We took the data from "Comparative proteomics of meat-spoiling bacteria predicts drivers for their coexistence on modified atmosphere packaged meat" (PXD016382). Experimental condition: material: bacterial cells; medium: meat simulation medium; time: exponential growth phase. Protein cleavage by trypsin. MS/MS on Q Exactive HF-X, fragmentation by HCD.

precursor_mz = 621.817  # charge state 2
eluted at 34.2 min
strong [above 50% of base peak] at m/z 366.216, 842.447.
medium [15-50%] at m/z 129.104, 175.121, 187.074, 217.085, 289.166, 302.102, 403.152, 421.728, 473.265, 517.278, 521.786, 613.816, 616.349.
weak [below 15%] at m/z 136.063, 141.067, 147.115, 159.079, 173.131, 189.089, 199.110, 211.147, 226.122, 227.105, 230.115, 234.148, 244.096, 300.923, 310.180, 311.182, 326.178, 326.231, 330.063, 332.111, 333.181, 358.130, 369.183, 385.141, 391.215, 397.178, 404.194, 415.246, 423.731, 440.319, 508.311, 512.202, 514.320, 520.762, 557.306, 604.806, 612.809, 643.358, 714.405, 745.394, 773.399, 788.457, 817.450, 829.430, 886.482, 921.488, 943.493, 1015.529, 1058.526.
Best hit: (-17.03)-QADVDAEVTRR [very likely]
PTMs: cyclisation to pyroglutamate on the N-terminus | Molecular formula: C50H83N17O20 | Explained intensity: 25% | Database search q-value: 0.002 | Residues whose order the peaks leave open: Q1-D3, A6-R10
Assignments:
m/z 175.121: y1
m/z 366.216: y6^2
m/z 369.183: a4
m/z 397.178: b4
m/z 415.246: y3-17
m/z 423.731: y7^2
m/z 473.265: y8^2
m/z 512.202: b5
m/z 514.320: y4-17
m/z 612.809: parent-18^2
m/z 643.358: y5-17
m/z 714.405: y6-17
m/z 829.430: y7-17
Another precursor seems to contribute: ADDTPEVIDNR (2+), giving b2 187.074, y2 289.166, b3 302.102, b4 403.152, y3 404.194, y4 517.278, y5 616.349, y6 745.394, y7 842.447, y8 943.493, y9 1058.526